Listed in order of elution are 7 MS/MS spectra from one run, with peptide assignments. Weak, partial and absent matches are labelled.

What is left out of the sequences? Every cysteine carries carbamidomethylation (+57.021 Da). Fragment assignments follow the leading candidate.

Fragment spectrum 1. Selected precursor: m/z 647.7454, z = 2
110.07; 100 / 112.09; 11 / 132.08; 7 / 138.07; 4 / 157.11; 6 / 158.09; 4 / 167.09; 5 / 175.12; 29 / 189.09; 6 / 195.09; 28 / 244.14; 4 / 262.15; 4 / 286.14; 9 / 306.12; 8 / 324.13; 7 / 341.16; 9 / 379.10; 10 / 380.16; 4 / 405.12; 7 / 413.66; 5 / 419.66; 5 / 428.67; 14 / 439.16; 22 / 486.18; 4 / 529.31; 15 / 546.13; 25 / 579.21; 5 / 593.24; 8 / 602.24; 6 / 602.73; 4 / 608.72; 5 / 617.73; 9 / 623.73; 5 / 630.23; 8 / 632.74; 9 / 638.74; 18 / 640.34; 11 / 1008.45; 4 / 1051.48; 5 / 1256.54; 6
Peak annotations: no assignments
Sequences that fit: no reliable match

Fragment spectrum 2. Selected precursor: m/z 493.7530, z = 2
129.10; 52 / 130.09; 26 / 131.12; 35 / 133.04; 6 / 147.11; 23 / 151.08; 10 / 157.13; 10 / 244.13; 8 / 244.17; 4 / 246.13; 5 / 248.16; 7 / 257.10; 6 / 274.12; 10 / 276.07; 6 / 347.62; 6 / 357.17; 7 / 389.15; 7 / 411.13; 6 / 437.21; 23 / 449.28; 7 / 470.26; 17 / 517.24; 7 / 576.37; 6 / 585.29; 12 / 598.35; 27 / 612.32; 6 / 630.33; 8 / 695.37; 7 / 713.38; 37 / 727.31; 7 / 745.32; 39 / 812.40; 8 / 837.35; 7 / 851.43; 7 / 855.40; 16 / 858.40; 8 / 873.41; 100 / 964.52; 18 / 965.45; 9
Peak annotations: no assignments
Sequences that fit: no peptide assigned

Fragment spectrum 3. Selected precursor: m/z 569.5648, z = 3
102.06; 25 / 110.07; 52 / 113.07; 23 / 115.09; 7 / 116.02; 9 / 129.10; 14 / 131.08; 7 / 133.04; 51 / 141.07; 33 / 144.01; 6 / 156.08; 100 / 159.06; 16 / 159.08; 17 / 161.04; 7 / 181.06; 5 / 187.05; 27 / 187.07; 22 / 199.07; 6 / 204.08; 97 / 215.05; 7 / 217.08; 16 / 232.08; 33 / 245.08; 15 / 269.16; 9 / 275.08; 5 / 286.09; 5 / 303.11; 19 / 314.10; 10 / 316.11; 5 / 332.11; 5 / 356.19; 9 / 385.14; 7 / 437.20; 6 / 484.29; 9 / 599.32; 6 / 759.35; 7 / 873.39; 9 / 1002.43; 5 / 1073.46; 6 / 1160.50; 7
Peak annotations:
ion	m/z
y1	156.08
y2	269.16
y3	356.19
y4	484.29
y5	599.32
y6	759.35
y7	873.39
y7 2+	437.20
y8	1002.43
y9	1073.46
y10	1160.50
b2	232.08
b3	303.11
a1	133.04
a2	204.08
SA-CO internal	131.08
SA-H2O internal	141.07
SA internal	159.08
AD internal	187.07
ES-H2O internal	199.07
ES internal	217.08
DE internal	245.08
NC internal	275.08
DES-H2O internal	314.10
ADE internal	316.11
DES internal	332.11
immonium E	102.06
immonium H	110.07
Sequences that fit:
- CAADESAENCDKSLH, probability 99%
Protein: Albumin (ALB, P35747); Specificity: one end was not made by the enzyme

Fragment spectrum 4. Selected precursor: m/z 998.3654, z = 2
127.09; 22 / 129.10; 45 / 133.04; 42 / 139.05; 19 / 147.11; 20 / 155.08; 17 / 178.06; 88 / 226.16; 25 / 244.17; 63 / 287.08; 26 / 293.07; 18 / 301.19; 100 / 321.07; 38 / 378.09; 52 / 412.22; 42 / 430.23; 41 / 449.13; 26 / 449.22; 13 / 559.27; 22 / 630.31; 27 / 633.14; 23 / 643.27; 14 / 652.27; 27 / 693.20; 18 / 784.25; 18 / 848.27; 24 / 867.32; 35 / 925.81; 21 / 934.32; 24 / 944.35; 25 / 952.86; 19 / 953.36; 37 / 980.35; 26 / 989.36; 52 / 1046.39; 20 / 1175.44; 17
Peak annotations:
ion	m/z
y1	147.11
y2	244.17
y3	301.19
y4	430.23
y5	559.27
y6	630.31
y10	1175.44
y11 2+	652.27
b2	321.07
b3	378.09
b4	449.13
b6	693.20
b14 2+	848.27
y1-H2O	129.10
y2-H2O	226.16
y4-H2O	412.22
y11-H2O 2+	643.27
a1	133.04
a2	293.07
parent-H2O 2+	989.36
GP-CO internal	127.09
GP internal	155.08
Sequences that fit:
- CCGAEDKEACFAEEGPK + a calcium ion in place of two protons (+37.947 Da) (site open), probability 90%
Protein: Albumin (ALB, A0A3Q2I2E9)

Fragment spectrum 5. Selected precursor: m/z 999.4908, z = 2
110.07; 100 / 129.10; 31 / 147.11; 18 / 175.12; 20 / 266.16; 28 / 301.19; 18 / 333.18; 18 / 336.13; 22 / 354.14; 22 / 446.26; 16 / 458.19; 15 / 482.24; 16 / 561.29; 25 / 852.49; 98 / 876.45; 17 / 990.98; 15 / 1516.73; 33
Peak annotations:
ion	m/z
y1	147.11
y3	333.18
y4	446.26
y5	561.29
y13	1516.73
b3	354.14
b4	482.24
y1-H2O	129.10
b3-H2O	336.13
parent-NH3 2+	990.98
HK internal	266.16
immonium H	110.07
Sequences that fit:
- DTHKSEIAHRFN(deam)DLGEK, probability 90%
Protein: Albumin (ALB, P35747)

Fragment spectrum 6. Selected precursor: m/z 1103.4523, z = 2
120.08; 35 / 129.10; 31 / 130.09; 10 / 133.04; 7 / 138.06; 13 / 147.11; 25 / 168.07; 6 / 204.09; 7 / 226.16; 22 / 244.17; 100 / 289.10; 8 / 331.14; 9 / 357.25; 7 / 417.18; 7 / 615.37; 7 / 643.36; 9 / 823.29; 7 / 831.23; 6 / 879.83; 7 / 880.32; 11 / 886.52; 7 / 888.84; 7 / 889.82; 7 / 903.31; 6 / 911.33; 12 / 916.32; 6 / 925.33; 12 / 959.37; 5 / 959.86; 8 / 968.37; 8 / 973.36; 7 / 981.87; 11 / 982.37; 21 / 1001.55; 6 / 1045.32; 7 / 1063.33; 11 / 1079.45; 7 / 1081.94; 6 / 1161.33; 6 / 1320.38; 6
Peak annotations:
ion	m/z
y1	147.11
y2	244.17
y3	357.25
y8	886.52
y9	1001.55
b11	1320.38
b16 2+	925.33
b17 2+	981.87
y1-H2O	129.10
y1-NH3	130.09
y2-H2O	226.16
b4-H2O	417.18
b16-H2O 2+	916.32
b17-NH3 2+	973.36
AGC internal	289.10
GCL internal	331.14
immonium F	120.08
immonium C(cam)	133.04
b17 2+ M+1	982.37
Sequences that fit:
- ADFTECCPADDKAGCLIPK and a calcium ion in place of two protons (+37.947 Da), position not fixed by the fragments, probability 40%

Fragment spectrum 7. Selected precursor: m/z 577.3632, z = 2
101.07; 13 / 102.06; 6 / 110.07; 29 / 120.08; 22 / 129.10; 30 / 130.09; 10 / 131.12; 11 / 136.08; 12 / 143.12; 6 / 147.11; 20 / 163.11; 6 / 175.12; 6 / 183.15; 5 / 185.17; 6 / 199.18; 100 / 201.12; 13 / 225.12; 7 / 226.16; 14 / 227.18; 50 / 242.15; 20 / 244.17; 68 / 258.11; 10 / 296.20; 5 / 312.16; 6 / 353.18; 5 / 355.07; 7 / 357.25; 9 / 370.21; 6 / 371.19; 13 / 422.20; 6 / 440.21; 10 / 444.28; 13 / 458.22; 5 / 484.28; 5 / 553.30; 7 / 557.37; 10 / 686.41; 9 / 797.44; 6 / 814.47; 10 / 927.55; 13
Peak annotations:
ion	m/z
y1	147.11
y2	244.17
y3	357.25
y4	444.28
y5	557.37
y6	686.41
y7	814.47
y8	927.55
b2	227.18
y1-H2O	129.10
y1-NH3	130.09
y2-H2O	226.16
y7-NH3	797.44
a2	199.18
IS internal	201.12
LQ internal	242.15
QQ(deam) internal	258.11
LQQ(deam) internal	371.19
QQ(deam)IS internal	458.22
LLQQ(deam) internal	484.28
immonium Q	101.07
Sequences that fit:
- LLLQQ(deam)ISLPK, probability 98%
Protein: Alpha-2-macroglobulin (A2M, F6RI47)

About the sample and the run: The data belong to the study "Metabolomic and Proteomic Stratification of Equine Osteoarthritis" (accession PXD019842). Biological source: Equus caballus. Sample conditions: material: synovial fluid; extract: native (no depletion). Digestion enzyme: trypsin. Instrument: Q Exactive.